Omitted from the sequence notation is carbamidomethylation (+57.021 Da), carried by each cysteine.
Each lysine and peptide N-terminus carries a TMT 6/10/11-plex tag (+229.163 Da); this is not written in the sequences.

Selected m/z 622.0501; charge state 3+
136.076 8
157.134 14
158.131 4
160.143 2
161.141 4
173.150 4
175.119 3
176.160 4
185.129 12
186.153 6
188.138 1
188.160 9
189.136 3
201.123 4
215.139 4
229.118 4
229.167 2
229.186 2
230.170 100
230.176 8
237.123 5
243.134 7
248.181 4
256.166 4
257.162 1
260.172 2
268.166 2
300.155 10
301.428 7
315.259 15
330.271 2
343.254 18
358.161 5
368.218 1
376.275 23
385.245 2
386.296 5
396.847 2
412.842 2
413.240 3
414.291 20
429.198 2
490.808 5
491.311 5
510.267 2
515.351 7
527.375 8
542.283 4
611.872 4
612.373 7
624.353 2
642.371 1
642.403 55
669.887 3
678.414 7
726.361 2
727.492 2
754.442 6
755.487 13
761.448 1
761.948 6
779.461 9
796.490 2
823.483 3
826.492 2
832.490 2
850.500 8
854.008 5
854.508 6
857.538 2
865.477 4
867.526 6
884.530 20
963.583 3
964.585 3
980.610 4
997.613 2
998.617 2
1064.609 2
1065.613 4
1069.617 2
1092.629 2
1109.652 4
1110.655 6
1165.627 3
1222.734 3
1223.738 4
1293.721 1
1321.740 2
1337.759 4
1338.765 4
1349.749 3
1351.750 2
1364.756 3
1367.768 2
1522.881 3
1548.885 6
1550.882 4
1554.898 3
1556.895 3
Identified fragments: 376.275 [y1] | 796.490 [y4] | 867.526 [y5] | 980.610 [y6] | 490.808 [y6++] | 1109.652 [y7] | 1222.734 [y8] | 611.872 [y8++] | 1337.759 [y9] | 761.448 [y11++] | 343.254 [b1] | 414.291 [b2] | 527.375 [b3] | 642.403 [b4] | 755.487 [b5] | 884.530 [b6] | 997.613 [b7] | 515.351 [y2-NH3] | 678.414 [y3-NH3] | 779.461 [y4-NH3] | 850.500 [y5-NH3] | 963.583 [y6-NH3] | 1092.629 [y7-NH3] | 315.259 [a1] | 386.296 [a2] | 727.492 [a5] | 157.134 [internal-AL-CO] | 185.129 [internal-AL] | 201.123 [internal-LD-CO] | 215.139 [internal-IE-CO] | 229.118 [internal-LD] | 243.134 [internal-IE] | 300.155 [internal-ALD] | 358.161 [internal-DIE] | 413.240 [internal-ALDI] | 136.076 [imm(Y)] | 230.170 [tag ion] | 491.311 [y6++ isotope] | 964.585 [y6-NH3 isotope] | 998.617 [b7 isotope] | 1338.765 [y9 isotope]
Candidate sequences:
1. LALDIEIATYRK: 0.99
Elemental formula: C80[13C]8H148N18[15N]2O23 | Monoisotopic mass: 1863.1235 Da | Measured neutral mass: 1863.128 Da

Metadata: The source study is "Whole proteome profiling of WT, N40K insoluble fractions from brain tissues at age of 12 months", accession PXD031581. Derived from Mus musculus. Digested with trypsin. Tandem mass spectra were obtained on Q Exactive HF by means of HCD fragmentation.